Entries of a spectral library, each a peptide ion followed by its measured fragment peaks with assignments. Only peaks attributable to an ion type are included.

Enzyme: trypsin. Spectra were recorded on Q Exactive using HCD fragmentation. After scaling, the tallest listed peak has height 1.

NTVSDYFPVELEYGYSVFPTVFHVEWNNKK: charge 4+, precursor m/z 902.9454
251.102; 0.15 internal YS
275.207; 0.13 y2
280.165; 0.15 internal PTV-18
290.113; 0.29 internal GYS-18
297.155; 0.41 b3-18
298.175; 0.19 internal PTV
308.124; 0.19 internal GYS
311.139; 0.12 internal YF
315.165; 0.27 b3
326.171; 1.00 internal PVE
366.129; 0.27 internal SDY
389.250; 0.14 y3
439.255; 0.29 internal PVEL
445.245; 0.13 internal VFPT
473.241; 0.16 internal FPVE
503.293; 0.14 y4
513.198; 0.14 internal SDYF
517.226; 0.18 b5
568.297; 0.50 internal PVELE
582.303; 0.11 internal PTVFH
662.277; 0.19 b6-18
680.287; 0.18 b6
681.372; 0.12 internal PTVFHV
689.375; 0.27 y5
731.363; 0.13 internal PVELEY
741.383; 0.18 y12-17^2
749.893; 0.98 y12^2
809.344; 0.28 b7-18
810.337; 0.37 b7-17
818.414; 0.37 y6
823.428; 0.79 y13^2
827.356; 0.30 b7
872.960; 0.18 y14^2
873.464; 0.24 y14^2 isotope
916.477; 0.36 y15^2
916.980; 0.46 y15^2 isotope
998.006; 0.16 y16^2
998.509; 0.27 y16^2 isotope
1026.520; 0.44 y17^2
1027.022; 0.69 y17^2 isotope
1054.544; 0.32 y8
1108.052; 0.24 y18^2
1108.553; 0.42 y18^2 isotope
1152.519; 0.20 b10
1201.609; 0.42 y9
1481.760; 0.12 y12-17
1498.781; 0.90 y12
1645.847; 0.21 y13
1646.853; 0.28 y13 isotope
Probability correct: 0.99